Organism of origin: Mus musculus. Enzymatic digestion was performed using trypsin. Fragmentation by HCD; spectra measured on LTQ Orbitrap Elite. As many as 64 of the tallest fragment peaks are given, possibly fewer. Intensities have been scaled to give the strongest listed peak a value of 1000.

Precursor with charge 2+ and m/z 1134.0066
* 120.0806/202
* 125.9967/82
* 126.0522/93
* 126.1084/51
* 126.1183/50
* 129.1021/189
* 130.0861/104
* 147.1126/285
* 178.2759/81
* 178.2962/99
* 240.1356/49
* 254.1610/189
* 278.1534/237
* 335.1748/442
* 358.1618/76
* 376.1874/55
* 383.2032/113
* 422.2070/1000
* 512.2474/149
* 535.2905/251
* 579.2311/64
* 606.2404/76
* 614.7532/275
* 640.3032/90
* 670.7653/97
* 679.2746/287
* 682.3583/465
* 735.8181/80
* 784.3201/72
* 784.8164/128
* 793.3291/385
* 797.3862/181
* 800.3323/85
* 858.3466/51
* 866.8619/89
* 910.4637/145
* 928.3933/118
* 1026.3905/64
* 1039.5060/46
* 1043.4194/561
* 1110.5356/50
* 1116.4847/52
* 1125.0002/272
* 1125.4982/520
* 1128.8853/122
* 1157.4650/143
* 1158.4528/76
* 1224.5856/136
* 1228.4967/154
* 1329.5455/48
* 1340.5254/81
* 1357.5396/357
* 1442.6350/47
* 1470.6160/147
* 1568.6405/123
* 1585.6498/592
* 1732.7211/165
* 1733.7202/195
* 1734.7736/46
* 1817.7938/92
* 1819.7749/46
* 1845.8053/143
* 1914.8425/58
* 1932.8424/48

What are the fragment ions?
147.1126 y1 +K | 278.1534 y2 +M | 335.1748 y3 +G | 422.2070 y4 +S | 535.2905 y5 +I | 682.3583 y6 +F | 797.3862 y7 +D | 910.4637 y8 +L | 1039.5060 y9 +E | 1110.5356 y10 +A | 1224.5856 y11 +N | 254.1610 b2 +RP | 383.2032 b3 +E | 512.2474 b4 +E | 640.3032 b5 +Q | 800.3323 b6 +C[Carbamidomethyl] | 928.3933 b7 +Q | 1043.4194 b8 +D | 1157.4650 b9 +N | 579.2311 b9^2 | 1228.4967 b10 +A | 614.7532 b10^2 | 1357.5396 b11 +E | 679.2746 b11^2 | 1470.6160 b12 +L | 735.8181 b12^2 | 1585.6498 b13 +D | 793.3291 b13^2 | 1732.7211 b14 +F | 866.8619 b14^2 | 1845.8053 b15 +I | 1932.8424 b16 +S | 129.1021 y1-H2O | 130.0861 y1-NH3 | 1026.3905 b8-NH3 | 606.2404 b10-NH3^2 | 1340.5254 b11-NH3 | 670.7653 b11-NH3^2 | 1568.6405 b13-NH3 | 784.3201 b13-H2O^2 | 784.8164 b13-NH3^2 | 858.3466 b14-NH3^2 | 1914.8425 b16-H2O | 1329.5455 a11 | 1442.6350 a12 | 1125.0002 p-H2O^2 | 1125.4982 p-NH3^2 | 358.1618 int ELD | 376.1874 int LDF | 120.0806 imm. F | 1733.7202 b14 isotope

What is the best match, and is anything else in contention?
RPEEQC[Carbamidomethyl]QDNAELDFISGMK [confident]

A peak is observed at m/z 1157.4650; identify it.
The ion observed at m/z 1157.4650 is b9. It represents the first 9 residues (RPEEQCQDN), charge 1+.

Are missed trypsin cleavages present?
None present.

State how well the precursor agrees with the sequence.
Error in ppm: -0.3 (calculated m/z 1134.0070).